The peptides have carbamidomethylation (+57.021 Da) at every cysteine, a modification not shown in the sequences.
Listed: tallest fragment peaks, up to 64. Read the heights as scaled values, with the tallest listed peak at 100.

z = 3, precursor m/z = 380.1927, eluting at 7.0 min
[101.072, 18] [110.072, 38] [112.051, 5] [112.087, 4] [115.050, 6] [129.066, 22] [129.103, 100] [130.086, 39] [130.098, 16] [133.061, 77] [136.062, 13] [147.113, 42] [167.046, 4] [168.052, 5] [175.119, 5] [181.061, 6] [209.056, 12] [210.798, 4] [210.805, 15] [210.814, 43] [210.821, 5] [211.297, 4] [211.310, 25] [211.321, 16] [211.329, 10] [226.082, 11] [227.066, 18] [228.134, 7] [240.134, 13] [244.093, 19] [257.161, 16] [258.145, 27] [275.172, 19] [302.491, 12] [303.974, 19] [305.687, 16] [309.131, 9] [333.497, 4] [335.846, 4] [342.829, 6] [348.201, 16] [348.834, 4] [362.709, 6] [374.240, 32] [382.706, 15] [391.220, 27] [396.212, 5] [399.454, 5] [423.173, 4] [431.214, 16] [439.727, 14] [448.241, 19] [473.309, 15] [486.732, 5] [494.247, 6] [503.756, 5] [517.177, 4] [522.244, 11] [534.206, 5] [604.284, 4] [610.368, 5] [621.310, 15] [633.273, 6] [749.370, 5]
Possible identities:
1. DQNGNHVVQK (prob. 99%)
Chemical formula: C46H75N17O17; Matched intensity: 53%; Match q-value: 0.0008; Neutral mass: 1137.556 Da; Order not shown by the fragments: D1-Q2
Peak identities: [(101.07, "Imm-Q"), (110.07, "Imm-H"), (129.10, "y_1-H2O"), (130.09, "y_1-NH3"), (147.11, "y_1"), (226.08, "b_2-H2O"), (227.07, "b_2-NH3"), (244.09, "b_2"), (257.16, "y_2-H2O"), (258.15, "y_2-NH3"), (275.17, "y_2"), (305.69, "y_5 2+"), (309.13, "internal GNH"), (362.71, "y_6 2+"), (374.24, "y_3"), (382.71, "y_7-NH3 2+"), (391.22, "y_7 2+"), (423.17, "internal NGNH"), (439.73, "y_8-NH3 2+"), (448.24, "y_8 2+"), (473.31, "y_4"), (503.76, "y_9-NH3 2+"), (610.37, "y_5")]

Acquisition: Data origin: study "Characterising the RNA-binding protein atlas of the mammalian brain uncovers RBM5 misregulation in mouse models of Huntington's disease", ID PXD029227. The sample was prepared from Mus musculus. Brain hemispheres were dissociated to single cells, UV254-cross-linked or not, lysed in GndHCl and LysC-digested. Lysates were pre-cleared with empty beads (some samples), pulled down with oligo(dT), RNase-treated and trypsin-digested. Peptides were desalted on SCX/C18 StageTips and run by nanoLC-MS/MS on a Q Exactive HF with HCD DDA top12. The sample: material: brain hemisphere dissociated cells; genotype: wild type (R6/2 littermate); treatment: UV cross-linked (254 nm); extract: oligo(dT) pull-down of RNA-bound peptides; method: Q Exactive HF, C18 nanoLC, DDA. Digested with trypsin. Precursor fragmentation: HCD.